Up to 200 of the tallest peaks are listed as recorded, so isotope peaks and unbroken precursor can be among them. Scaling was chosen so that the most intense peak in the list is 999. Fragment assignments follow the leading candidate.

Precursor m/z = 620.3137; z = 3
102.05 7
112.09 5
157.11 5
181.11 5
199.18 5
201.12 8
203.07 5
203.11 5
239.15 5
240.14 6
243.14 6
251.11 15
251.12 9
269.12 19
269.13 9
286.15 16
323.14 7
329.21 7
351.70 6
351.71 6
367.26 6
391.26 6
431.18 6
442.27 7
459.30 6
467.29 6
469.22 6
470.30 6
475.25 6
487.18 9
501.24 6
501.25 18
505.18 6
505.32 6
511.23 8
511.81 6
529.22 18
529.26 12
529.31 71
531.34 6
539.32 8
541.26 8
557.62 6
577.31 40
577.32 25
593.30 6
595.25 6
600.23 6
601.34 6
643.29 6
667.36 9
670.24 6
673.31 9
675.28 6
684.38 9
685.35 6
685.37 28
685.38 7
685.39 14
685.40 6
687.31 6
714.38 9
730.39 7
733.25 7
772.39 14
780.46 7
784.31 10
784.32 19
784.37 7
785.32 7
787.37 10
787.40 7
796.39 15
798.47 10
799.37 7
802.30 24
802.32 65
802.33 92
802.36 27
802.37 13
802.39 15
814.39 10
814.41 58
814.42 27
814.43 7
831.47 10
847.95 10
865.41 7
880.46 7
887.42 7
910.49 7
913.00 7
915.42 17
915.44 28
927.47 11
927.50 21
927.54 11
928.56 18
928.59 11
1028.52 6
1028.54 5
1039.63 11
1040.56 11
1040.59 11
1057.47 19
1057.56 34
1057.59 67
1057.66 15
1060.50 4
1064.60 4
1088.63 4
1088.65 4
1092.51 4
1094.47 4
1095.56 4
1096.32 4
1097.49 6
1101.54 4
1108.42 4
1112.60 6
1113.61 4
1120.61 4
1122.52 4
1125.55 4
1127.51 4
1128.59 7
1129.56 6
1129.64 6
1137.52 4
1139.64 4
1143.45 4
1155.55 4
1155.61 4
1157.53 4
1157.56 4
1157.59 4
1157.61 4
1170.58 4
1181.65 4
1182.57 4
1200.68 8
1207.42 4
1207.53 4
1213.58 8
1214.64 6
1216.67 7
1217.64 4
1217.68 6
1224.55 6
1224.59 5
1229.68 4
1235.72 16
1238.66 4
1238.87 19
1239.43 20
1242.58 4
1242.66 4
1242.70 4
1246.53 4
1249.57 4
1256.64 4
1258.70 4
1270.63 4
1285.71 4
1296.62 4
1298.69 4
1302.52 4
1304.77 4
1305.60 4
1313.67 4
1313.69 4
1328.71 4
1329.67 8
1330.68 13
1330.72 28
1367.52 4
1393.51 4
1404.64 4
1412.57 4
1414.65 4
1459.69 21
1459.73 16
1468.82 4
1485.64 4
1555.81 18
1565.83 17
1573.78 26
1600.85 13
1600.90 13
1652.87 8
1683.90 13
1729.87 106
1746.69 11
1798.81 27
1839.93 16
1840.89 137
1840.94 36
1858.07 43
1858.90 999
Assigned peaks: 351.70 = y5 2+, 1057.59 = y8, 529.31 = y8 2+, 1330.68 = y11, 1459.73 = y12, 730.39 = y12 2+, 1573.78 = y13, 787.37 = y13 2+, 1729.87 = y14, 865.41 = y14 2+, 286.15 = b2, 529.22 = b4, 687.31 = b6, 802.33 = b7, 915.42 = b8, 1028.52 = b9, 1157.53 = b10, 1313.67 = b11, 529.26 = y4-NH3, 684.38 = y5-H2O, 685.37 = y5-NH3, 814.41 = y6-NH3, 927.50 = y7-NH3, 1039.63 = y8-H2O, 1040.56 = y8-NH3, 1155.61 = y9-NH3, 1242.66 = y10-NH3, 1555.81 = y13-H2O, 269.12 = b2-NH3, 511.23 = b4-H2O, 784.32 = b7-H2O, 1296.62 = b11-NH3, 1565.83 = b13-NH3, 847.95 = b14-NH3 2+, 102.05 = a1, 501.24 = a4, 887.42 = a8, 1858.90 = prec, 112.09 = Imm-R-NH3, 685.38 = y5-H2O isotope, 785.32 = b7-H2O isotope
Matches:
1. ERNEASDLLERLREE [0.90]
Modifications: none
Molecular formula: C75H127N25O30
Theoretical neutral mass: 1857.9181 Da
Share of listed intensity explained: 53%
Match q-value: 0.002
Species: Homo sapiens

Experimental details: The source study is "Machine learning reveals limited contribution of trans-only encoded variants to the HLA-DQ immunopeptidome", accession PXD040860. In terms of species, the sample is from Homo sapiens. Conditions of this sample: run type: fraction series; strain: IHW09093; material: HLA-homozygous B lymphoblastoid cells; medium: RPMI with 15% fetal bovine serum and sodium pyruvate; extract: HLA-DQ-bound peptides (SPVL3 antibody affinity eluate); fraction: RP-HPLC fraction 22. Sample preparation did not include digestion with a protease. Run on TripleTOF 5600.